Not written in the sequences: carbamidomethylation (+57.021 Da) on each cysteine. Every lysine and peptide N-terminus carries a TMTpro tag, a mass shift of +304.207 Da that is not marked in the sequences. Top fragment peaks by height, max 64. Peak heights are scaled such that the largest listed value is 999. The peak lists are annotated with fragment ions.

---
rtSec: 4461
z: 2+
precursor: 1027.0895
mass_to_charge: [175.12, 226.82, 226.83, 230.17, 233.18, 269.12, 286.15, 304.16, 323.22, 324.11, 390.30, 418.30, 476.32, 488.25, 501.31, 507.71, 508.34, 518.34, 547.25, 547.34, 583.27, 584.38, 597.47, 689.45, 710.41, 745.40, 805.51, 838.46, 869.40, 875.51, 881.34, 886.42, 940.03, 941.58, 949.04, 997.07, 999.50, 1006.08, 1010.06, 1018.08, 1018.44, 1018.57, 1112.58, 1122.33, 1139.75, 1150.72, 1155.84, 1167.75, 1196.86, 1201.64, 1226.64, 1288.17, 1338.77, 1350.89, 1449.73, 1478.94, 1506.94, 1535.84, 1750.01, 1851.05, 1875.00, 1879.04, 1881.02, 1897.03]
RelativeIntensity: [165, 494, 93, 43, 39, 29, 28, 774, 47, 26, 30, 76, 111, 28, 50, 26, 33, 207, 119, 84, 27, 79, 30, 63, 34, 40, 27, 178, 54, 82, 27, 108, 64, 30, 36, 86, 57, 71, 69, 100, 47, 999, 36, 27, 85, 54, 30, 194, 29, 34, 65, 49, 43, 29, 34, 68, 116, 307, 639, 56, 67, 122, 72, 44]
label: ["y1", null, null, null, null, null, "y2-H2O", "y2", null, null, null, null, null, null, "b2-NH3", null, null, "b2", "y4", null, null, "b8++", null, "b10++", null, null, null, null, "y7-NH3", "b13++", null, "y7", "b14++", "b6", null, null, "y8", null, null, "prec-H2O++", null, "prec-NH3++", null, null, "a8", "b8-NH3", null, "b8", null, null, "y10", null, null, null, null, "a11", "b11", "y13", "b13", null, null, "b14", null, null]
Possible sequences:
1. GRPIVNLLPLEQDER [0.99]
Formula: C84[13C]7H154N24[15N]2O27
Monoisotopic mass: 2052.1652 Da
Matched intensity: 66%
Bond coverage: 9 of 14
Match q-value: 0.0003
Residues whose order the peaks leave open: G1-R2, P3-V5, P9-L10, Q12-D13

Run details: Proteolytic enzyme: trypsin. The mass spectrometer was Orbitrap Fusion Lumos.